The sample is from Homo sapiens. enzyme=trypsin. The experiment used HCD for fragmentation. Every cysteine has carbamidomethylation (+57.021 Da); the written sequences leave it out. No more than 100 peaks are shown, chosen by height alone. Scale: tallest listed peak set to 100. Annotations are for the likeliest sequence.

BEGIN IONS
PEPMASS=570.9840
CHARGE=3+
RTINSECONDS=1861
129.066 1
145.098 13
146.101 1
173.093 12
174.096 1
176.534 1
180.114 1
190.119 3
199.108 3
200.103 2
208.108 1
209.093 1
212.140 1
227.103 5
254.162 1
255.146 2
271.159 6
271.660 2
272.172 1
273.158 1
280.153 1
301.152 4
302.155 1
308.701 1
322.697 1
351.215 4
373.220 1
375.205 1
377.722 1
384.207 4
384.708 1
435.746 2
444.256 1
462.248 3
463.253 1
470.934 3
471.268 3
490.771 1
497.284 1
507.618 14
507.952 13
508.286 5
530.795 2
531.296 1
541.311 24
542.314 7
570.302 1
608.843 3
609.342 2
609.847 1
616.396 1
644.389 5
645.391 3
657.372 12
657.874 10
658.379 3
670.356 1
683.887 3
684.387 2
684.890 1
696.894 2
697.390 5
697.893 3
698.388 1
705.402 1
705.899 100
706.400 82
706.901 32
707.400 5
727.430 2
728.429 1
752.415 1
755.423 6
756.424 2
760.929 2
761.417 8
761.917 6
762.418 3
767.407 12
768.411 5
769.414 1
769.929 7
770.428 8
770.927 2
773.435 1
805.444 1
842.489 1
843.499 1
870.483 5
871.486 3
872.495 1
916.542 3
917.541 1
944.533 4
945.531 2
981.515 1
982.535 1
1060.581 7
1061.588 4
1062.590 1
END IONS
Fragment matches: 145.098 [a2], 146.101 [a2 iso1], 173.093 [b2], 174.096 [b2 iso1], 199.108 [int. TP], 200.103 [int. AQ], 209.093 [int. PE-H2O], 227.103 [int. PE], 254.162 [y2-H2O], 255.146 [y2-NH3], 271.159 [y5++], 271.660 [y5++ iso1], 272.172 [y2], 273.158 [a3], 301.152 [b3], 302.155 [b3 iso1], 351.215 [int. PPR], 373.220 [y3], 375.205 [y7-H2O++], 384.207 [y7++], 384.708 [y7++ iso1], 444.256 [y4], 470.934 [y13+++], 471.268 [y13+++ iso1], 530.795 [y10++], 531.296 [y10++ iso1], 541.311 [y5], 542.314 [y5 iso1], 608.843 [y11++], 609.342 [y11++ iso1], 609.847 [y11++ iso2], 644.389 [int. PPRPPV], 645.391 [int. PPRPPV iso1], 657.372 [y12++], 657.874 [y12++ iso1], 658.379 [y12++ iso2], 670.356 [y6], 696.894 [y13-H2O++], 697.390 [y13-NH3++], 697.893 [y13-NH3++ iso1], 705.899 [y13++], 706.400 [y13++ iso1], 706.901 [y13++ iso2], 707.400 [y13++ iso3], 760.929 [y14-H2O++], 761.417 [y14-NH3++], 761.917 [y14-NH3++ iso1], 762.418 [y14-NH3++ iso2], 767.407 [y7], 768.411 [y7 iso1], 769.414 [y7 iso2], 769.929 [y14++], 770.428 [y14++ iso1], 770.927 [y14++ iso2], 805.444 [y15++], 916.542 [a9], 917.541 [a9 iso1], 944.533 [b9], 945.531 [b9 iso1], 1060.581 [y10], 1061.588 [y10 iso1], 1062.590 [y10 iso2]
Peptide call: TAQPPRPPVPEPATPR
ID confidence: secure
Alternatives: none close
Modified residues: none | Formula: C76H123N23O22 | Precursor mass error: +5.2 ppm | Explained intensity: 84% | From protein: Potassium/sodium hyperpolarization-activated cyclic nucleotide-gated channel 3 (HCN3, Q9P1Z3) | Observed mass: 1709.930 Da